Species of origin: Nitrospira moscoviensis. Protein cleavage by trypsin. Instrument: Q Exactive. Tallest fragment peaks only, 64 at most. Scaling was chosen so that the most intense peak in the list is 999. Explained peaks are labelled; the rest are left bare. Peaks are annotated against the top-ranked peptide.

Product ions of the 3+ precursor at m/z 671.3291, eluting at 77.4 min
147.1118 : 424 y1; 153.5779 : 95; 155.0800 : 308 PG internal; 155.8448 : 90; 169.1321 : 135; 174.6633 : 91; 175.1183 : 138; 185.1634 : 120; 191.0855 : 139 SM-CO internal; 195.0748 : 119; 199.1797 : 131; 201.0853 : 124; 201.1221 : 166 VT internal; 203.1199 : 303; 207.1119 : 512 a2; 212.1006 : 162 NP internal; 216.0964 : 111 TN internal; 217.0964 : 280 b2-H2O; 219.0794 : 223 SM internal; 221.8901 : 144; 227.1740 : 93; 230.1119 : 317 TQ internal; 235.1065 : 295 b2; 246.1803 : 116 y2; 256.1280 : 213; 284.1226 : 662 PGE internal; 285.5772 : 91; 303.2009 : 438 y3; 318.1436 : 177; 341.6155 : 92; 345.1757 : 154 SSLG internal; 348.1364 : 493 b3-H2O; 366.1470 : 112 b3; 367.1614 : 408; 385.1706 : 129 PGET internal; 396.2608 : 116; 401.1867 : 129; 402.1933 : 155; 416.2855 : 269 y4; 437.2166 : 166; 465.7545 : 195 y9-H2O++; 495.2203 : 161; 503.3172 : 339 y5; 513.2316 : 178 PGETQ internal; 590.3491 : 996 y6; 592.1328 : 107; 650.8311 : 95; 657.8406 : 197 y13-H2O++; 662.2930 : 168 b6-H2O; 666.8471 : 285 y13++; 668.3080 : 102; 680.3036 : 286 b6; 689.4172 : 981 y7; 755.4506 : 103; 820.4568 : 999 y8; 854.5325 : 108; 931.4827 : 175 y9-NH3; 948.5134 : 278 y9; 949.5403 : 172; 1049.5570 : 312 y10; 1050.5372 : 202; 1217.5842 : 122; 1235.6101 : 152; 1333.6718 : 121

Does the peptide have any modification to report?
Negative.

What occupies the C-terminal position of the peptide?
It is lysine (K).

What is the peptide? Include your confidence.
FSMVTNPGETQMVSSLGVK
Posterior probability: 99%

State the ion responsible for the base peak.
At m/z 820.4568: y8, corresponding to the last 8 residues (MVSSLGVK), charge 1+.

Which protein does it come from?
Light-independent protochlorophyllide reductase subunit B-like C-terminal domain-containing protein (NITMOv2_0340, A0A0K2G743), residues 38 to 56.

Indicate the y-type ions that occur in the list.
y1, y2, y3, y4, y5, y6, y7, y8, y9, y10 and y13.